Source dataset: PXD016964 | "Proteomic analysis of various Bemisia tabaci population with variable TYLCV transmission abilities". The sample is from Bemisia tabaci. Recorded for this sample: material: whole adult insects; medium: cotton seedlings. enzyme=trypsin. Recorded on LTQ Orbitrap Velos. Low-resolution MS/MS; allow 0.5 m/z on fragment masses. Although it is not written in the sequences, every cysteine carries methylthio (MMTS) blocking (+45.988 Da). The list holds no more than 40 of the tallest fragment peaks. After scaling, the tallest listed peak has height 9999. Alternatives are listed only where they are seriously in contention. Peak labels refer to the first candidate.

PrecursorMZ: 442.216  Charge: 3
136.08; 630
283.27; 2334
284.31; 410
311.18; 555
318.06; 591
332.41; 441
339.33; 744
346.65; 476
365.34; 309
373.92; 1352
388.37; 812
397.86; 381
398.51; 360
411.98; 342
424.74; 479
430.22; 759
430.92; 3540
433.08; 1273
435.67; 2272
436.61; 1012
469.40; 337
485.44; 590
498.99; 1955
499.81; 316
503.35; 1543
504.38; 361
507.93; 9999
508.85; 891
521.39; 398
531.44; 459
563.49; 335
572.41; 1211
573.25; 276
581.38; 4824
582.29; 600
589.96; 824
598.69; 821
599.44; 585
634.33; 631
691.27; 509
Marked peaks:
311.18 → b2
388.37 → y3
469.40 → b7++
498.99 → y8-H2O++
503.35 → y4
504.38 → y4 M+1
507.93 → y8++
572.41 → y9-H2O++
581.38 → y9++
589.96 → b9++
634.33 → y5
691.27 → b5
Sequence: YFHNEMDKLK (confident, 99%)
Explained intensity: 51%
Bond coverage: 6 of 9
Neutral mass: 1323.626 Da
Residues whose order the peaks leave open: H3-E5, K8-L9